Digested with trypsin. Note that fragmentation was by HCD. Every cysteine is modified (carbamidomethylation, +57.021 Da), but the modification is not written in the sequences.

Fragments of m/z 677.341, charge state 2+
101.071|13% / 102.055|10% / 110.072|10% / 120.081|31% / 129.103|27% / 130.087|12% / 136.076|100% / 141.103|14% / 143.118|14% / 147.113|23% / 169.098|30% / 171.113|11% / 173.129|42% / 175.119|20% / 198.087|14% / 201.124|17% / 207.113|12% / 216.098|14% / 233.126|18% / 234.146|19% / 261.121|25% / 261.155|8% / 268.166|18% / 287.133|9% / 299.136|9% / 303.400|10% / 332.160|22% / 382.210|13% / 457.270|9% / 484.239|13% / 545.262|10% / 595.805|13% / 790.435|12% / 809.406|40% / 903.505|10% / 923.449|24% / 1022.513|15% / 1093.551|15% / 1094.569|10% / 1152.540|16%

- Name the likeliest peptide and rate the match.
  YPAVNPIDSYSK - 99%

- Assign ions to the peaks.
  129.103 y1-H2O | 130.087 y1-NH3 | 136.076 imm. Y | 141.103 internal-PA-CO | 143.118 internal-AV-CO | 147.113 y1 | 169.098 internal-PA | 171.113 internal-AV | 233.126 a2 | 234.146 y2 | 261.121 b2 | 268.166 internal-PAV | 332.160 b3 | 382.210 internal-PAVN | 484.239 y4 | 545.262 b5 | 595.805 y11++ | 809.406 y7 | 923.449 y8 | 1022.513 y9 | 1093.551 y10

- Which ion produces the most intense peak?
  The annotation at m/z 136.076 is imm. Y, which stands for the immonium ion of tyrosine.

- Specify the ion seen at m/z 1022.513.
  Peak m/z 1022.513 -> y9: the last 9 residues (VNPIDSYSK), charge 1+.